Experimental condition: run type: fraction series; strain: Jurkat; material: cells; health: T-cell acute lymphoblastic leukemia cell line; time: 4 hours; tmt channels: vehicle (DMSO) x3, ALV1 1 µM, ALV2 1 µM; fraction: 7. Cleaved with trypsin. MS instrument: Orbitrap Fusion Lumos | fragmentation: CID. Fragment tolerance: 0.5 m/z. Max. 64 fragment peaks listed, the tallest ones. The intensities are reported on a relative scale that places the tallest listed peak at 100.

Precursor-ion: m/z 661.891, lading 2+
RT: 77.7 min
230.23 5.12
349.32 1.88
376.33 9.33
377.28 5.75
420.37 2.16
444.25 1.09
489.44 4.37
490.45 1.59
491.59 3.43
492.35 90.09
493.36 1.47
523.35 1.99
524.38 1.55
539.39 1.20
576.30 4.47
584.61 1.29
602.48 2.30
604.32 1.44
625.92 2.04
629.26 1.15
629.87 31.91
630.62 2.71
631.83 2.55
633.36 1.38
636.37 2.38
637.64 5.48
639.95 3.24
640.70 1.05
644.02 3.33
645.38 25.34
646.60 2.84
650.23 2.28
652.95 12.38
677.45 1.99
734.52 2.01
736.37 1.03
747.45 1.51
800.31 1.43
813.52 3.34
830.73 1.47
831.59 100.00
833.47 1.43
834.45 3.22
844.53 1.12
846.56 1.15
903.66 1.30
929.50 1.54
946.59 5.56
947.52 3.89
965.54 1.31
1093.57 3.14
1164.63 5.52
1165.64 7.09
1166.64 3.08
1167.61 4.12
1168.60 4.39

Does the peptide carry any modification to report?
Yes (a TMT 6/10/11-plex tag on the N-terminus and a TMT 6/10/11-plex tag on K8).

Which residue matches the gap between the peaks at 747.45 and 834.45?
The interval measures 87.00 and matches serine (S), residue mass 87.03.

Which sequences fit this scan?
[TMT6plex]-FDPGTSIK[TMT6plex] (confidence 99%)

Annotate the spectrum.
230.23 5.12 none
349.32 1.88 none
376.33 9.33 y1
377.28 5.75 b1
420.37 2.16 none
444.25 1.09 none
489.44 4.37 y2
490.45 1.59 y2 13C
491.59 3.43 none
492.35 90.09 b2
493.36 1.47 b2 13C
523.35 1.99 none
524.38 1.55 none
539.39 1.20 none
576.30 4.47 y3
584.61 1.29 none
602.48 2.30 none
604.32 1.44 none
625.92 2.04 none
629.26 1.15 none
629.87 31.91 none
630.62 2.71 none
631.83 2.55 none
633.36 1.38 none
636.37 2.38 none
637.64 5.48 none
639.95 3.24 none
640.70 1.05 none
644.02 3.33 none
645.38 25.34 none
646.60 2.84 none
650.23 2.28 none
652.95 12.38 p-18^2+
677.45 1.99 none
734.52 2.01 y5
736.37 1.03 none
747.45 1.51 b5
800.31 1.43 none
813.52 3.34 y6-18
830.73 1.47 none
831.59 100.00 y6
833.47 1.43 none
834.45 3.22 b6
844.53 1.12 none
846.56 1.15 none
903.66 1.30 none
929.50 1.54 none
946.59 5.56 y7
947.52 3.89 b7
965.54 1.31 none
1093.57 3.14 none
1164.63 5.52 none
1165.64 7.09 none
1166.64 3.08 none
1167.61 4.12 none
1168.60 4.39 none

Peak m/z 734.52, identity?
m/z 734.52 corresponds to y5, i.e. the last 5 residues (GTSIK), charge 1+.

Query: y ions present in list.
y1, y2, y3, y5, y6 and y7.

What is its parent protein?
Complement receptor type 2 (CR2, P20023), residues 429 to 436.